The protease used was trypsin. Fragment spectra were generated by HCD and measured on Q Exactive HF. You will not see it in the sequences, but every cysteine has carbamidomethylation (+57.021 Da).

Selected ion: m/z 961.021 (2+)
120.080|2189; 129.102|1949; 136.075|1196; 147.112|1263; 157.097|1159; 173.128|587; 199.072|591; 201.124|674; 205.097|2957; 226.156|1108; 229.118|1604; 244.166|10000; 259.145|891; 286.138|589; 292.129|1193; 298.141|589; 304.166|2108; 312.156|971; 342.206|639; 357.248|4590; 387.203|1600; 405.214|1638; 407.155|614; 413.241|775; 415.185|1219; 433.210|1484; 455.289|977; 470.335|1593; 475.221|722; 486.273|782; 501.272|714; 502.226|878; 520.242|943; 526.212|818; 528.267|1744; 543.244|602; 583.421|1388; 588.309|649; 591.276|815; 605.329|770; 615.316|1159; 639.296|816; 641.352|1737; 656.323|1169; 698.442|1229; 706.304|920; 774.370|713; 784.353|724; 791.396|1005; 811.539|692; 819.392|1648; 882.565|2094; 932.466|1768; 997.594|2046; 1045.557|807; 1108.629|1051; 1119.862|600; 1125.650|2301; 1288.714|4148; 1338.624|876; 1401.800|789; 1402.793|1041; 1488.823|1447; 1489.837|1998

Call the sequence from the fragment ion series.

The uncharged mass of the precursor at m/z 961.021 (2+) is 1920.027 Da.

Stepping through the y ions from the C-terminus, beginning from water plus a proton (19.018):
y1 147.112: +128.094 = K
y2 244.166: +97.054 = P
y3 357.248: +113.082 = L/I
y4 470.335: +113.087 = L/I
y5 583.421: +113.086 = L/I
y6 698.442: +115.021 = D
y7 811.539: +113.097 = L/I
y8 882.565: +71.026 = A
y9 997.594: +115.029 = D
y10 1125.650: +128.056 = Q
y11 1288.714: +163.064 = Y
y12 1401.800: +113.086 = L/I
y13 1488.823: +87.023 = S
Last y ion to MH+: 432.21 = a gap, not read here

b ladder as read from the N-terminus, with a proton (1.007) as the base:
b2 205.097: +204.090 = maybe F + G; order not shown
b3 304.166: +99.069 = V
b4 433.210: +129.044 = E
b5 520.242: +87.032 = S
b? 1338.624: +818.382 = a gap, not read here

Combined: [204.090 Da]VESLYQDALDLLLPK. These steps give only the mass of each gap. L stands for leucine or isoleucine, which have the same mass.

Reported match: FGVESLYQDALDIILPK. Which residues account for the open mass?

The gap of 204.090 is FG, calculated 204.090.
Whole peptide: calculated 1920.024 Da, measured 1920.027.

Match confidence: 99%
Identified fragments: imm. F 120.08; y1-H2O+ 129.10; imm. Y 136.08; y1+ 147.11; int GV 157.10; int SL-CO 173.13; int SL 201.12; b2+ 205.10; y2-H2O+ 226.16; int VE 229.12; y2+ 244.17; int GVE 286.14; int YQ 292.13; b3+ 304.17; y3+ 357.25; a4+ 405.21; int YQD 407.16; int ALDI 413.24; int DALD 415.19; b4+ 433.21; int LDII 455.29; y4+ 470.34; b5-H2O+ 502.23; b5+ 520.24; y5+ 583.42; b6-H2O+ 615.32; y6+ 698.44; y7+ 811.54; y8+ 882.57; y9+ 997.59; y10-NH3+ 1108.63; y10+ 1125.65; y11+ 1288.71; b12+ 1338.62; y12+ 1401.80; y12+ M+1 1402.79; y13+ 1488.82; y13+ M+1 1489.84